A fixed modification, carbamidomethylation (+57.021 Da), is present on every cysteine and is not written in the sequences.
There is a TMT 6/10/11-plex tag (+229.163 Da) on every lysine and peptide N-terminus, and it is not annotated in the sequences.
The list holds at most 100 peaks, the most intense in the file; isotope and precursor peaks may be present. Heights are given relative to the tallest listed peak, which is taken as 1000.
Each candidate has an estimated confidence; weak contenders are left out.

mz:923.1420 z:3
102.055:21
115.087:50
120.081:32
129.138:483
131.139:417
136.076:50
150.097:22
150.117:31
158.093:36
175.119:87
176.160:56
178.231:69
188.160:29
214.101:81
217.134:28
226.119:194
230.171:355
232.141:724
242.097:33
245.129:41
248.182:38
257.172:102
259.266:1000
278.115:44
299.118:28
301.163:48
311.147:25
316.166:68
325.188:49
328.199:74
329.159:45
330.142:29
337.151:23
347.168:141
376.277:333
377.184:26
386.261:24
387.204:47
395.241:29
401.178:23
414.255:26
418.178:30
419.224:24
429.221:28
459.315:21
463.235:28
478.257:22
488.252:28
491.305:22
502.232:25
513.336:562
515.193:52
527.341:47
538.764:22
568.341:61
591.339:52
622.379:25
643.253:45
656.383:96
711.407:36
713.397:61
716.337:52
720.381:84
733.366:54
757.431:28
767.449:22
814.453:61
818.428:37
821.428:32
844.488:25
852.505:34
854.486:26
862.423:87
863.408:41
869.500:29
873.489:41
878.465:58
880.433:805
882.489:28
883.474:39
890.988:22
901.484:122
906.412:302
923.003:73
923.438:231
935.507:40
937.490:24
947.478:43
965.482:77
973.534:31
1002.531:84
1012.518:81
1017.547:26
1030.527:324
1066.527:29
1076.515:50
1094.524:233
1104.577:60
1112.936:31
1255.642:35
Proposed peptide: M[+15.9949]TIETGSEPQVYNVEIW[+31.9898]HK
Confidence in the match: 90%
Lower-ranked matches: none close
Formula: C117[13C]8H193N27[15N]2O39S
Calculated monoisotopic mass: 2766.3940 Da
Precursor mass error: +3.7 ppm
Matched intensity: 40%
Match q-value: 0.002
Protein: Sporulation protein YdcC (ydcC, P96619)
Organism: Bacillus subtilis
Neutral mass: 2766.404 Da
Order not shown by the fragments: M1-T2, G6-S7, P9-V14, I16-W17
Assigned peaks:
513.336  y2
129.138  reporter ion
131.139  reporter ion
230.171  intact tag
376.277  y1
1030.527  b8-64
1094.524  b8
901.484  b7-64
257.172  y2^2
656.383  b4-64
720.381  b4
965.482  b7
814.453  b6-64
713.397  y3-18
591.339  b3
1076.515  b8-18
136.076  imm Y
325.188  internal PQV
527.341  b3-64
947.478  b7-18
1255.642  b10-64
821.428  b5
973.534  y5
1066.527  a8
488.252  internal PQVY
757.431  b5-64
414.255  b2-64
377.184  internal VYN
844.488  y4
937.490  a7
478.257  b2
102.055  imm E

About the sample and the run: organism=Bacillus subtilis PY79. The sample: strain: PY79; material: mature spores; extract: high pH reversed-phase peptide fraction; fraction: 3. Digestion was done with trypsin. MS instrument: Orbitrap Fusion.